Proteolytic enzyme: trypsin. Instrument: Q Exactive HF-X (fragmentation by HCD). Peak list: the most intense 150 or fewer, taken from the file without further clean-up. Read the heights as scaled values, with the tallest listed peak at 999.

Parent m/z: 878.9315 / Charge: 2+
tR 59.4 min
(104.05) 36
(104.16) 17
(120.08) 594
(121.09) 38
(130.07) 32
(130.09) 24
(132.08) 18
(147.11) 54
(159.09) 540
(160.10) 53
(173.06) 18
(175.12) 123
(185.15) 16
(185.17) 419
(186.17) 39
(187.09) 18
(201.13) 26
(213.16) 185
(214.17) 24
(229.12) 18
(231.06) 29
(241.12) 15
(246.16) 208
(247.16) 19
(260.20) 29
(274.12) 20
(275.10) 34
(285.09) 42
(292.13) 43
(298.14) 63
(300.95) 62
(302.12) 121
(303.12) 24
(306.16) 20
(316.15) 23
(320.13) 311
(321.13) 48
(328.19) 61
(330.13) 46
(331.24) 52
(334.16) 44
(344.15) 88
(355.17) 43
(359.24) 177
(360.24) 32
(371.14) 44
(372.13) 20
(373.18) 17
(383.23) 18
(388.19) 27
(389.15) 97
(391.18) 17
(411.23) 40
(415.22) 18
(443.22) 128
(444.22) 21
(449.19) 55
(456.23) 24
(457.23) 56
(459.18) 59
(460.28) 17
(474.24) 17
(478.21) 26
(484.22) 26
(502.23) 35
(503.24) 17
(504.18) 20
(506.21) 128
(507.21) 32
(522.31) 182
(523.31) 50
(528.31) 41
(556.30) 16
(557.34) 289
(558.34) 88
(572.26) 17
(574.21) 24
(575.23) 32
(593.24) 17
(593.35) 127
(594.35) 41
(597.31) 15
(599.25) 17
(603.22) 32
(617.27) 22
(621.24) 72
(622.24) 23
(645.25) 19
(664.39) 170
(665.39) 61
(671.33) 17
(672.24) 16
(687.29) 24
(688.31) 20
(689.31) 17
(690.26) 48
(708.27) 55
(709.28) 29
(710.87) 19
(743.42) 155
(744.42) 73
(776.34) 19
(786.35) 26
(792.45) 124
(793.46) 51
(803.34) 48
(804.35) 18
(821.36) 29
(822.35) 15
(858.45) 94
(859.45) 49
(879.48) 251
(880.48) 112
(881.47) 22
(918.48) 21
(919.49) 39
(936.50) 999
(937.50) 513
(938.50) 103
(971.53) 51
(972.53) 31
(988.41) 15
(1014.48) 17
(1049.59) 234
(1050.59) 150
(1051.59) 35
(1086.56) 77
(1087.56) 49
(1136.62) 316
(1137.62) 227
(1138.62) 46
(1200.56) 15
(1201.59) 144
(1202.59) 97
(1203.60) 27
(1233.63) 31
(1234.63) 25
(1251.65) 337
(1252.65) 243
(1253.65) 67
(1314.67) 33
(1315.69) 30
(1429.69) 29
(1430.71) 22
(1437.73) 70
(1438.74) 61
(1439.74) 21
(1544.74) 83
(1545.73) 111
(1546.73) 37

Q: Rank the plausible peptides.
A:
1. DGFWDSLGSQAAYIAR (99%)

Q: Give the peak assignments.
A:
immonium F: 120.08
immonium F isotope: 121.09
immonium W: 159.09
immonium W isotope: 160.10
b_2: 173.06
y_1: 175.12
internal SL: 201.13
y_2: 246.16
y_2 isotope: 247.16
a_3: 292.13
internal DSL-H2O: 298.14
b_3-H2O: 302.12
b_3-H2O isotope: 303.12
internal FW-CO: 306.16
internal DSL: 316.15
b_3: 320.13
b_3 isotope: 321.13
internal FW: 334.16
y_3: 359.24
y_3 isotope: 360.24
internal WDS-H2O: 371.14
internal DSLG: 373.18
internal WDS: 389.15
internal GFW: 391.18
internal FWD: 449.19
a_4: 478.21
internal WDSL: 502.23
internal WDSL isotope: 503.24
b_4: 506.21
b_4 isotope: 507.21
y_4: 522.31
y_4 isotope: 523.31
a_5: 593.24
y_5: 593.35
y_5 isotope: 594.35
b_5-H2O: 603.22
b_5: 621.24
b_5 isotope: 622.24
y_6: 664.39
y_6 isotope: 665.39
b_6-H2O: 690.26
b_6: 708.27
y_7: 792.45
b_7-H2O: 803.34
b_7: 821.36
b_7 isotope: 822.35
y_9-H2O: 918.48
y_9: 936.50
y_9 isotope: 937.50
y_9 2nd isotope: 938.50
y_10: 1049.59
y_10 isotope: 1050.59
y_10 2nd isotope: 1051.59
y_11: 1136.62
y_11 isotope: 1137.62
y_11 2nd isotope: 1138.62
y_12-H2O: 1233.63
y_12-H2O isotope: 1234.63
y_12: 1251.65
y_12 isotope: 1252.65
y_12 2nd isotope: 1253.65
y_13: 1437.73